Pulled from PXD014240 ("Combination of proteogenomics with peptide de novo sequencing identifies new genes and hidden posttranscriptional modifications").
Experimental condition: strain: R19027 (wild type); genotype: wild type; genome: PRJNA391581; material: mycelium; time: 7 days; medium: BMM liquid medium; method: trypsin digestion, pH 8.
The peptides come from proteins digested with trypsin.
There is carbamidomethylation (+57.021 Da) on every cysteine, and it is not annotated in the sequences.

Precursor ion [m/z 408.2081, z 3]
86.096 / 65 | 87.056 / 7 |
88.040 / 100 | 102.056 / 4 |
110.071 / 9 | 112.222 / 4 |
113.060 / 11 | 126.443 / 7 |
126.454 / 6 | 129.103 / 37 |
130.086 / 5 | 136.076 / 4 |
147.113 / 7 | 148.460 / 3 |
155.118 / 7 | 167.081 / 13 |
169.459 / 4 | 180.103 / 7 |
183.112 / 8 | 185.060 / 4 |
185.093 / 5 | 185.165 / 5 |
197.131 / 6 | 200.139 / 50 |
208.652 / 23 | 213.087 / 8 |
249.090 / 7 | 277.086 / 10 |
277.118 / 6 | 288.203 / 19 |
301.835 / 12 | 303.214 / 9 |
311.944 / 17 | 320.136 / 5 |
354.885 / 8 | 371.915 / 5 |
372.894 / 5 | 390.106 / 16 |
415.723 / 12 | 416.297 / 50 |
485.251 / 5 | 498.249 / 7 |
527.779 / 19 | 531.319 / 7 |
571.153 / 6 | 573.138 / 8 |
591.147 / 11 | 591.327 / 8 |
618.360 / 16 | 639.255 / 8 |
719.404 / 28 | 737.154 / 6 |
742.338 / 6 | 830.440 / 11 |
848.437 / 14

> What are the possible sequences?
NLM[+15.9949]ETSDIRK, probability 99%

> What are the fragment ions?
147.113,y1
303.214,y2
416.297,y3
208.652,y3++
531.319,y4
618.360,y5
719.404,y6
848.437,y7
498.249,y8++
129.103,y1-H2O
130.086,y1-NH3
830.440,y7-H2O
415.723,y7-H2O++
87.056,a1
200.139,a2
249.090,int(M[+15.9949]E-CO)
277.086,int(M[+15.9949]E)
86.096,Imm-L/I
88.040,Imm-D
102.056,Imm-E

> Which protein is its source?
Fatty acid synthase subunit alpha (SMACR_00841, A0A8S8ZM27), residues 471 to 480.